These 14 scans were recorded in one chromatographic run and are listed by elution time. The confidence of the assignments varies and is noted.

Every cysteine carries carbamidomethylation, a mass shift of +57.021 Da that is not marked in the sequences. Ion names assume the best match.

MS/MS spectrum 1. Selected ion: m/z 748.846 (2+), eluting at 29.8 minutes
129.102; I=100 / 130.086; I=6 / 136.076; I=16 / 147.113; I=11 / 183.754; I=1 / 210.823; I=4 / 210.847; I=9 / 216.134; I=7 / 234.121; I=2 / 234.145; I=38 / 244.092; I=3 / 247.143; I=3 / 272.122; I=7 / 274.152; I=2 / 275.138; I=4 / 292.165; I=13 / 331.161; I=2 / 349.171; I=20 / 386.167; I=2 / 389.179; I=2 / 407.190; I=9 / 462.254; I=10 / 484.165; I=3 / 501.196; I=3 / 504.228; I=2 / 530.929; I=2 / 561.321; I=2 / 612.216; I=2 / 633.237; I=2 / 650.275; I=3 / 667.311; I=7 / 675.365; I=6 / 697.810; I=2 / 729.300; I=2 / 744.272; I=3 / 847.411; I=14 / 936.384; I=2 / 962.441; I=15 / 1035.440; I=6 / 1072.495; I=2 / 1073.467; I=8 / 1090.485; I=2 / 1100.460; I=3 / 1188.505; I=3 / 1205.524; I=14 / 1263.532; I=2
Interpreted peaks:
y1 +K: 147.113
y2 +S: 234.145
y3 +D: 349.171
y4 +I: 462.254
y5 +V: 561.321
y6 +N: 675.365
y8 +GD: 847.411
y9 +N(deam): 962.441
y10 +Q: 1090.485
y11 +D: 1205.524
y12²⁺ +K: 667.311
b2 +YK: 292.165
b3 +D: 407.190
b5 +QN(deam): 650.275
b9: 1035.440
b11 +ID: 1263.532
y1-H2O: 129.102
y1-NH3: 130.086
y2-H2O: 216.134
y3-H2O: 331.161
y10-H2O: 1072.495
y10-NH3: 1073.467
y11-NH3: 1188.505
b2-H2O: 274.152
b2-NH3: 275.138
b3-H2O: 389.179
int(DQ): 244.092
int(GDNV): 386.167
immonium Y: 136.076
Putative IDs:
1. YKDQN(deam)GDNVIDSK, probability 99%

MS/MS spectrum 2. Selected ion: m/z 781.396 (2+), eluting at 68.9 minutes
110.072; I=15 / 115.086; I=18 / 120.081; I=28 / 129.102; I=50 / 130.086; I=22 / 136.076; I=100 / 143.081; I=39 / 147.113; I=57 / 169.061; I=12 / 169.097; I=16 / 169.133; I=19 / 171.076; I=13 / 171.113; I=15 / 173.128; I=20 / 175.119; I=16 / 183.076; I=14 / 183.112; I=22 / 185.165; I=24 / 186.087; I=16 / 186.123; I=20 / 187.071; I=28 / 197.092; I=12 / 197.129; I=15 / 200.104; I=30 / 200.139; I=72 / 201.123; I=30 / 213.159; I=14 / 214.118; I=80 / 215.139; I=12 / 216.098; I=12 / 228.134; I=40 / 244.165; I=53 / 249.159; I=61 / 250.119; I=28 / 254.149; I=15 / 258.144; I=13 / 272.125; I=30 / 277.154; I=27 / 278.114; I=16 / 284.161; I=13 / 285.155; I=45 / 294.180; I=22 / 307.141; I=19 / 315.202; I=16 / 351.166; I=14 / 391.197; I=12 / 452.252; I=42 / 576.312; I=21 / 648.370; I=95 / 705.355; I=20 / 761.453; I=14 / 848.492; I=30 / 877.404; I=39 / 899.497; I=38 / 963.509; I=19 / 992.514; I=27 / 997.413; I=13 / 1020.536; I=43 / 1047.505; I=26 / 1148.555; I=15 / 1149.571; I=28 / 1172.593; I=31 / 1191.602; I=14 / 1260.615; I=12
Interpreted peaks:
y1 +K: 147.113
y2 +F: 294.180
y4 +SA: 452.252
y6 +PV: 648.370
y7 +L: 761.453
y8 +S: 848.492
y9 +N(deam): 963.509
y10 +G: 1020.536
y11 +E: 1149.571
b2 +VN: 214.118
b3 +A: 285.155
y1-H2O: 129.102
y1-NH3: 130.086
y2-NH3: 277.154
y12-NH3: 1260.615
b2-NH3: 197.092
a2: 186.123
int(VSA): 258.144
int(PVS): 284.161
immonium F: 120.081
Putative IDs:
1. VNAQEGN(deam)SLPVSAFK, probability 98%

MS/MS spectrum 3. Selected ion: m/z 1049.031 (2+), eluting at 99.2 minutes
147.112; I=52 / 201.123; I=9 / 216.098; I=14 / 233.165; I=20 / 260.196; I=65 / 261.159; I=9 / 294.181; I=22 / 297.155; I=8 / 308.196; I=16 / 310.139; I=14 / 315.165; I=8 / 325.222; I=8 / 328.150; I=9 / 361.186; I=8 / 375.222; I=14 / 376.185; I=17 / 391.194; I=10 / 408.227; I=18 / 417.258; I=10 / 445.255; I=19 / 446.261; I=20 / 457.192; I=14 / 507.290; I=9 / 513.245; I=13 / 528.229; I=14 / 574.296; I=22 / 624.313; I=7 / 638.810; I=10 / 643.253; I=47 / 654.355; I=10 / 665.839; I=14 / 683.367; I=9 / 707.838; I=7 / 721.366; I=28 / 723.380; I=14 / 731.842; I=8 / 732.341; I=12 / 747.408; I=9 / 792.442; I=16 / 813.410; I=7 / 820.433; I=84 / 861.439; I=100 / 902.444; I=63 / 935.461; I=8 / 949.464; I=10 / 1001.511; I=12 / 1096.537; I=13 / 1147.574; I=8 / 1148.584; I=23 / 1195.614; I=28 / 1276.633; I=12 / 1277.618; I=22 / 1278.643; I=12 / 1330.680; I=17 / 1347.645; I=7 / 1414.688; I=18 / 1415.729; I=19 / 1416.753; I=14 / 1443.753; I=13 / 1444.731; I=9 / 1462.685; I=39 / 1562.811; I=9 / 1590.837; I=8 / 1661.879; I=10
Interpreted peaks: none
Putative IDs: no confident match

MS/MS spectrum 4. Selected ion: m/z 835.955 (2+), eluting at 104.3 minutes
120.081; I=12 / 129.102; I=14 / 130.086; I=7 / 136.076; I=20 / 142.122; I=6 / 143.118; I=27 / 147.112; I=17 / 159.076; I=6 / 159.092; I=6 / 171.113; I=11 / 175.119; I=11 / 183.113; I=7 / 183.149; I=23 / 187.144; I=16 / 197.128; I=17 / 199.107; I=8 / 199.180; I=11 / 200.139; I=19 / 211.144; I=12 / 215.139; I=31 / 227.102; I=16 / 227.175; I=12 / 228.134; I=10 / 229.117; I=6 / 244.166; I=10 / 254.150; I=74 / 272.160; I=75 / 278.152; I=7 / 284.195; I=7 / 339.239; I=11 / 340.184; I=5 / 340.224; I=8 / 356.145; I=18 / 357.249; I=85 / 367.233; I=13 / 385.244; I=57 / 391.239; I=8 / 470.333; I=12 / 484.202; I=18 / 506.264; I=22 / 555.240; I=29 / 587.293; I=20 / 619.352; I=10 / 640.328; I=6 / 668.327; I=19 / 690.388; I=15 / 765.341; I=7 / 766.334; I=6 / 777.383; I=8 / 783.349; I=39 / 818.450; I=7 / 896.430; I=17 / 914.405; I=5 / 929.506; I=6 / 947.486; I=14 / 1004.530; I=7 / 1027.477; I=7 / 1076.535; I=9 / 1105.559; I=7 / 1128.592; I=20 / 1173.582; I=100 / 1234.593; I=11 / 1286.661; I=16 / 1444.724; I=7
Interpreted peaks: none
Putative IDs: no reliable match

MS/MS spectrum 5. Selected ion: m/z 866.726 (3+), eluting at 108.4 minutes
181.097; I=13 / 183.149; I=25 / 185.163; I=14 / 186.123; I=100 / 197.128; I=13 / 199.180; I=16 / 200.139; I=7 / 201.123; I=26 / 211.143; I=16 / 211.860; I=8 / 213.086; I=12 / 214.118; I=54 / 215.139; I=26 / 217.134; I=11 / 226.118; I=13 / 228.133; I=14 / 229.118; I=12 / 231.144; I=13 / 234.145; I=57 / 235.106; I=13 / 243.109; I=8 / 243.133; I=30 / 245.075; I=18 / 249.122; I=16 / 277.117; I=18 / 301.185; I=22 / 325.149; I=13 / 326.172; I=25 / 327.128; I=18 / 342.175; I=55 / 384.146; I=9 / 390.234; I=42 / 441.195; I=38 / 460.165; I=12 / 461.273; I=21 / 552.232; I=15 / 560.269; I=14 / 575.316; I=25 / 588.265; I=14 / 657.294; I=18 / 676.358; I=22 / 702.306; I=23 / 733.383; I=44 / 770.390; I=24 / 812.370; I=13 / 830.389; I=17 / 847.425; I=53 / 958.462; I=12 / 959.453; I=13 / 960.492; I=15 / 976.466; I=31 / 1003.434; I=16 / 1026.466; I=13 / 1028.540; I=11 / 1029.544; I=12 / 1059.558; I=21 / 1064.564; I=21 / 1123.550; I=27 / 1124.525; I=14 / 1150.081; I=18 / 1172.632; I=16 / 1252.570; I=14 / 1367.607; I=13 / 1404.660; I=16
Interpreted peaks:
y2 +SK: 234.145
y4 +GV: 390.234
y5 +A: 461.273
y6 +N: 575.316
y7 +T: 676.358
y8 +G: 733.383
y9 +N: 847.425
y10 +E: 976.466
y11 +F: 1123.550
y12 +E: 1252.570
y13 +D: 1367.607
b2 +NV: 214.118
b3 +Q: 342.175
y9-NH3: 830.389
y10-H2O: 958.462
y10-NH3: 959.453
b3-NH3: 325.149
a2: 186.123
int(PL-CO): 183.149
int(VQ-CO): 200.139
int(LD-CO): 201.123
int(PL): 211.143
int(QP): 226.118
int(VQ): 228.133
int(LD): 229.118
int(NAG): 243.109
int(DE): 245.075
int(EF-CO): 249.122
int(EF): 277.117
int(PLD): 326.172
int(PLDD): 441.195
int(PLDDF): 588.265
int(PLDDFN): 702.306
Putative IDs:
1. NVQPLDDFNWDEFENGTNAGVSK selected as M+2, probability 99%

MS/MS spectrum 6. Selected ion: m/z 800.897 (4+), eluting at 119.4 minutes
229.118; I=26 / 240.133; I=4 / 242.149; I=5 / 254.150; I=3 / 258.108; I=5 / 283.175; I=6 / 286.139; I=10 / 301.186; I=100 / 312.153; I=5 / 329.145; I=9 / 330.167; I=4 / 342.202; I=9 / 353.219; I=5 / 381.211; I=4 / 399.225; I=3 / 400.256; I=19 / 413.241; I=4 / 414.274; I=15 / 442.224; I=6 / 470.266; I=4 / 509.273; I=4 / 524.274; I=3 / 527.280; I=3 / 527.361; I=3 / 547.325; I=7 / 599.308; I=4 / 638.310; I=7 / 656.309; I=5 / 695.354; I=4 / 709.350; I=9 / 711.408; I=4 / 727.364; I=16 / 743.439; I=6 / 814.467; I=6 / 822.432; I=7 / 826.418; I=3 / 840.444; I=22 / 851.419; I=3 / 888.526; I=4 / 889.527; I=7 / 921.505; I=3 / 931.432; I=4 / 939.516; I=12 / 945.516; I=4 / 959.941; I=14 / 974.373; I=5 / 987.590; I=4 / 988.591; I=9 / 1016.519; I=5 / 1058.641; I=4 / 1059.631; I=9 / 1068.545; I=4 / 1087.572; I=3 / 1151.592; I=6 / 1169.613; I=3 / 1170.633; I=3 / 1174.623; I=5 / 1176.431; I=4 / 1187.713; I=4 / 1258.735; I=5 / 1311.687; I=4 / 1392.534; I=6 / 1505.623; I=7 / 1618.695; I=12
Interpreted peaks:
y3 +PGK: 301.186
y4 +L: 414.274
y5 +I: 527.361
y7 +SE: 743.439
y8 +A: 814.467
y9 +M: 945.516
y11 +AA: 1087.572
y12 +S: 1174.623
y13 +H: 1311.687
y17²⁺: 851.419
y18²⁺ +C: 931.432
y19²⁺ +G: 959.941
b3 +DGI: 286.139
b4 +I: 399.225
b5 +Q: 527.280
b7 +EA: 727.364
b8 +L: 840.444
b9 +V: 939.516
b10 +E: 1068.545
b11 +T: 1169.613
y3-H2O: 283.175
b4-H2O: 381.211
b5-H2O: 509.273
b6-H2O: 638.310
b7-H2O: 709.350
b8-H2O: 822.432
b9-H2O: 921.505
b11-H2O: 1151.592
int(VE): 229.118
int(IQ): 242.149
int(QE): 258.108
int(QEA): 329.145
int(VET): 330.167
int(LVE): 342.202
int(EALV): 413.241
Putative IDs:
1. DGIIQEALVETIGCTGMTHSAAMASEILPGK, probability 80%
2. EGVIQEALVETIGCTGMTHSAAMASEILPGK, probability 10%
Another sequence also explains some of the peaks.

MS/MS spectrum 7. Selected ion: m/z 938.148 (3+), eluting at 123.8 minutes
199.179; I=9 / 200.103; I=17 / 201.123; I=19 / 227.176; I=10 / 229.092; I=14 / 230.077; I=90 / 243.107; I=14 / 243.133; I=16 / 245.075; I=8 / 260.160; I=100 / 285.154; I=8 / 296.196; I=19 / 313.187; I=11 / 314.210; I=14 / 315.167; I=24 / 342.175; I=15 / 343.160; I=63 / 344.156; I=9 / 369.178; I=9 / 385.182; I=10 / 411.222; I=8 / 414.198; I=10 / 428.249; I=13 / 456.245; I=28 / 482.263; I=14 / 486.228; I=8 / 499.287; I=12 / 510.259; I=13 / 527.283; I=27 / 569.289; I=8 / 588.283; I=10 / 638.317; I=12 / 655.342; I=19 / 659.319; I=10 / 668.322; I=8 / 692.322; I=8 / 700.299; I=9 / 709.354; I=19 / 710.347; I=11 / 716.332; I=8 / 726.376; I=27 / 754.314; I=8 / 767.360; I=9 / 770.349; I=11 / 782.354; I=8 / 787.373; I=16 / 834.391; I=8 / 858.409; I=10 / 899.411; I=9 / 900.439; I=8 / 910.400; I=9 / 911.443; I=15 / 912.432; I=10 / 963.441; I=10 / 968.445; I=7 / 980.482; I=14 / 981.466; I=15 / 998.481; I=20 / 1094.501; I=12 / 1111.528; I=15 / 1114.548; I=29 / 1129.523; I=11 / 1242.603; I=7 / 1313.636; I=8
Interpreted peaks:
y2 +LQ: 260.160
b2 +NN(deam): 230.077
b3 +I: 343.160
b4 +L: 456.245
b5 +A: 527.283
b6 +Q: 655.342
b7 +A: 726.376
b9 +GQ: 911.443
b10 +S: 998.481
b11 +M: 1129.523
b12 +L: 1242.603
b13 +A: 1313.636
y2-NH3: 243.133
b5-NH3: 510.259
b6-NH3: 638.317
b7-NH3: 709.354
b10-H2O: 980.482
b10-NH3: 981.466
b11-H2O: 1111.528
a3: 315.167
a4: 428.249
a5: 499.287
int(IL-CO): 199.179
int(AQ): 200.103
int(LS): 201.123
int(IL): 227.176
int(NQ): 243.107
int(QGV): 285.154
int(LAQ): 313.187
int(AGQS): 344.156
int(QAGQ): 385.182
Putative IDs:
1. NN(deam)ILAQAGQSMLAQANQSNQGVLSLLQ, probability 75%
2. N(deam)NILAQAGQSMLAQANQSNQGVLSLLQ, probability 15%
Too few site-determining ions to place the modification firmly.

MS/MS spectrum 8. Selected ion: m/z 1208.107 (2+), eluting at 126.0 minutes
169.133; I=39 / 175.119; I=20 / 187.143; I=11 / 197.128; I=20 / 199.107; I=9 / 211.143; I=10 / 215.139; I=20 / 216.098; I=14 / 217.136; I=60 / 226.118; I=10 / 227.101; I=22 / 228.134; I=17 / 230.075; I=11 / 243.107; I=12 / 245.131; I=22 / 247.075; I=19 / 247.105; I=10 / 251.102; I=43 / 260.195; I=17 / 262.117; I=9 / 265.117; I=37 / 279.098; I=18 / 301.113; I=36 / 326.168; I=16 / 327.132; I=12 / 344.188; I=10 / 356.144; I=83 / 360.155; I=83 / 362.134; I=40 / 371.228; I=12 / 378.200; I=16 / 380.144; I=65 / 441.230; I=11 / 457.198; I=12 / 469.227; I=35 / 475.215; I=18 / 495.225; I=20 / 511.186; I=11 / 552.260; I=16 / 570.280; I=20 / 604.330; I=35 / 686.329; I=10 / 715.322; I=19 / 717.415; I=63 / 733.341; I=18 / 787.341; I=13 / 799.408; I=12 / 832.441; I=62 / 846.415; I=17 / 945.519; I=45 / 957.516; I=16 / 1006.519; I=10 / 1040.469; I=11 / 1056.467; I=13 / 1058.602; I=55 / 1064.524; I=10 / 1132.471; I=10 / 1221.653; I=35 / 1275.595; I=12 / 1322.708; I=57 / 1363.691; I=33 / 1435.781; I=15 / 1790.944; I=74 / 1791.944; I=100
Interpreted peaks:
y2 +LK: 260.195
y5 +SQE: 604.330
y6 +L: 717.415
y7 +D: 832.441
y8 +I: 945.519
y9 +L: 1058.602
y10 +Y: 1221.653
y11 +T: 1322.708
y12 +I: 1435.781
y15 +PEE: 1790.944
b2 +LM: 245.131
b3 +D: 360.155
y3-H2O: 371.228
a2: 217.136
int(PEE): 356.144
int(DYT-H2O): 362.134
int(ITY): 378.200
int(DYT): 380.144
int(PEEI): 469.227
int(MDYT): 511.186
int(PEEITY): 733.341
y15 isotope: 1791.944
Putative IDs:
1. LMDYTPEEITYLIDLSQELK selected as M+1, probability 99%

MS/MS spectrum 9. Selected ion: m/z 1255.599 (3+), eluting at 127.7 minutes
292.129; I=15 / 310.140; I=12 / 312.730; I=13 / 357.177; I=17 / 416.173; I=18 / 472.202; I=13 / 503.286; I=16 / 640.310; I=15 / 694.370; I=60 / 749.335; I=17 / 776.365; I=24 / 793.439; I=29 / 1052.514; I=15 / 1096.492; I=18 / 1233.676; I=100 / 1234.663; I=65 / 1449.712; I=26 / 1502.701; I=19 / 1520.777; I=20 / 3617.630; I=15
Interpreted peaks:
y6: 694.370
y7 +V: 793.439
y11: 1233.676
y13 +TD: 1449.712
y14 +A: 1520.777
b4: 416.173
b7 +LYG: 749.335
b33: 3617.630
Putative IDs:
1. TANELYGIENFTDM(ox)IGDETIATDPETLVGFLTEK selected as M+1, probability 60%

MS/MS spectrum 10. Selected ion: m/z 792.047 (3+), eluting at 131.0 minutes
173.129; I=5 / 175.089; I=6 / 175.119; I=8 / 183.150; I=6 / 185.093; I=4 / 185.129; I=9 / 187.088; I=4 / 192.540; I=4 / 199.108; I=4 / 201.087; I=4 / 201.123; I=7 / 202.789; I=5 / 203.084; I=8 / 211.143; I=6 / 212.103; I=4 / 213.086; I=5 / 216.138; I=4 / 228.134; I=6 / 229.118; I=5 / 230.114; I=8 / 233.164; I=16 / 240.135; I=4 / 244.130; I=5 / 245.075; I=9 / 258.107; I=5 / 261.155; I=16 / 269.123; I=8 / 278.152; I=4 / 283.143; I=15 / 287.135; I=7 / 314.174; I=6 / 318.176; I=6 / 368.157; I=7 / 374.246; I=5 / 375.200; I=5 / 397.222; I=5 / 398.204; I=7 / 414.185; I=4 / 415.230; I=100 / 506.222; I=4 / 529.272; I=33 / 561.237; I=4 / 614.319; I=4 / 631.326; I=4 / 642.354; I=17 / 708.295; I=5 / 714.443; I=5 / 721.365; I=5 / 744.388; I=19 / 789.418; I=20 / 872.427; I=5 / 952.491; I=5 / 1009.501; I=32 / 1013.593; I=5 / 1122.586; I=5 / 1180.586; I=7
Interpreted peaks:
y2 +NK: 261.155
y3 +G: 318.176
y4 +P: 415.230
y5 +N: 529.272
y6 +I: 642.354
y7 +F: 789.418
y8 +Y: 952.491
y9 +G: 1009.501
y10 +L: 1122.586
b2 +AM: 203.084
b5 +TQE: 561.237
b6 +F: 708.295
y2-NH3: 244.130
y4-NH3: 398.204
b4-H2O: 414.185
a2: 175.089
int(ID-CO): 201.123
int(NP): 212.103
int(IN): 228.134
int(ID): 229.118
int(TQ): 230.114
int(DE): 245.075
int(QE): 258.107
int(NPG): 269.123
int(GYF): 368.157
int(FIN): 375.200
int(TQEF): 506.222
Putative IDs:
1. AMTQEFIDEWLGYFINPGNK selected as M+1, probability 99%

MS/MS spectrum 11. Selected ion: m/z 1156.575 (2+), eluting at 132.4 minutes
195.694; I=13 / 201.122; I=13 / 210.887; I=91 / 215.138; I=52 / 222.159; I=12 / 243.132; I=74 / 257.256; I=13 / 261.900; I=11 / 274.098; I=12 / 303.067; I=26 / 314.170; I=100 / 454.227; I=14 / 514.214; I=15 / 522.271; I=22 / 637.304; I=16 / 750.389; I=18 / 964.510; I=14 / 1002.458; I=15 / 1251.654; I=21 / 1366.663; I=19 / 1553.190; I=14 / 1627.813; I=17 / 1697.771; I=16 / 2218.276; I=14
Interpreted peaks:
y4: 522.271
y5 +D: 637.304
y6 +L: 750.389
y8 +TL: 964.510
y11 +SSI: 1251.654
y12 +D: 1366.663
b2 +IE: 243.132
b3 +A: 314.170
a2: 215.138
int(SI): 201.122
Putative IDs:
1. IEALTSAMEDSSITLLDMIMK, probability 90%

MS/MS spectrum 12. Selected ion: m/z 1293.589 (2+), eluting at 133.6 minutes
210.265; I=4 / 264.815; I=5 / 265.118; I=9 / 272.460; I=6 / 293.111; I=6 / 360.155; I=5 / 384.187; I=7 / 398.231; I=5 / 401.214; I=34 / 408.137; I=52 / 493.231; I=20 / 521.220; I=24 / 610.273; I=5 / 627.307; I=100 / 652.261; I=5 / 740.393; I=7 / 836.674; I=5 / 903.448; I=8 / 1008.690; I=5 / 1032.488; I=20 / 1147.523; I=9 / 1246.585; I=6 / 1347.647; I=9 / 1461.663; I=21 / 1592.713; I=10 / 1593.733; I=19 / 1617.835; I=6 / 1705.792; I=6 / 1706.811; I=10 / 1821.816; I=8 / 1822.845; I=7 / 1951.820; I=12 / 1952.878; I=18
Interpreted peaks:
y3 +PER: 401.214
y5 +PE: 627.307
y6 +I: 740.393
y7 +Y: 903.448
y8 +E: 1032.488
y9 +D: 1147.523
y10 +V: 1246.585
y11 +T: 1347.647
y13 +MD: 1593.733
y14 +L: 1706.811
y3-NH3: 384.187
y5-NH3: 610.273
int(EY-CO): 265.118
int(EY): 293.111
int(LMD): 360.155
int(DEY): 408.137
int(DEYI): 521.220
Putative IDs:
1. FEDIIMELMDTVDEYIPEPER selected as M+2, probability 90%

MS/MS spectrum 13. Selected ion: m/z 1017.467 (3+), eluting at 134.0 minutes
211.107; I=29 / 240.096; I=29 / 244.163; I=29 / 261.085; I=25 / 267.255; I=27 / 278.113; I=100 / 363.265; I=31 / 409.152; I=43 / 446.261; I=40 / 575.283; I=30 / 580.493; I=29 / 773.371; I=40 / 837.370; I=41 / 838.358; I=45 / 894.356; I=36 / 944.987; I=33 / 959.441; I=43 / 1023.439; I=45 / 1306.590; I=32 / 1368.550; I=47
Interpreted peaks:
y4: 446.261
y7 +DM(ox)E: 837.370
y8 +W: 1023.439
y11 +NCA: 1368.550
b2 +YN: 278.113
b3 +M: 409.152
y8-CH4SO: 959.441
b2-NH3: 261.085
Putative IDs:
1. YNMVQELVDGGTFLLNCAWDM(ox)EGLEK selected as M+2, probability 60%

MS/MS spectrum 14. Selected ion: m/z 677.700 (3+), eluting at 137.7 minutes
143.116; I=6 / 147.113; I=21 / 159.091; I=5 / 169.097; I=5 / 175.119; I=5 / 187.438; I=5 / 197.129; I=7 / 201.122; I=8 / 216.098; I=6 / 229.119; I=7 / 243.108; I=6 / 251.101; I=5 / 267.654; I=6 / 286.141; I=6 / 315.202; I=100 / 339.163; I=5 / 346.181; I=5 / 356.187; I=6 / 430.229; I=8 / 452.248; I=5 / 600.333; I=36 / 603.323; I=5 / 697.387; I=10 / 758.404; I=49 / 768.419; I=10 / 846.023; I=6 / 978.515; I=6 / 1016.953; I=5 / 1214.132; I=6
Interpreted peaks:
y1 +K: 147.113
y3 +PA: 315.202
y4 +D: 430.229
y6 +GL: 600.333
y8 +SA: 758.404
b2 +QN: 243.108
b3 +I: 356.187
b6 +IEV: 697.387
b7 +A: 768.419
y2-NH3: 201.122
b3-NH3: 339.163
b4-NH3: 452.248
b9-H2O: 978.515
int(PA): 169.097
int(SAG): 216.098
int(EV): 229.119
int(GLD): 286.141
Putative IDs:
1. QNIIEVALDYLSAGLDPAK selected as M+1, probability 99%

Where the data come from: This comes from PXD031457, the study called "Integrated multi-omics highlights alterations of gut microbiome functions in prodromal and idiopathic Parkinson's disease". Multi-omics study (metagenomics, metatranscriptomics, metabolomics and metaproteomics) of fecal microbiomes from people with Parkinson's disease, people with idiopathic REM sleep behaviour disorder (a prodrome of Parkinson's disease) and healthy controls. These runs are label-free metaproteomics of stool samples, aimed at functional differences of the gut microbiome between the groups. Fecal proteins reduced (DTT), alkylated (iodoacetamide), SP3 bead clean-up, trypsin digestion, two peptide elution fractions; nanoLC on Acclaim PepMap C18 coupled via TriVersa NanoMate to Q Exactive HF, full MS 350-1550 m/z at 120,000 resolution, label-free. The sample: organism: human gut metagenome; material: feces. Enzyme: trypsin. Data were collected on Q Exactive HF.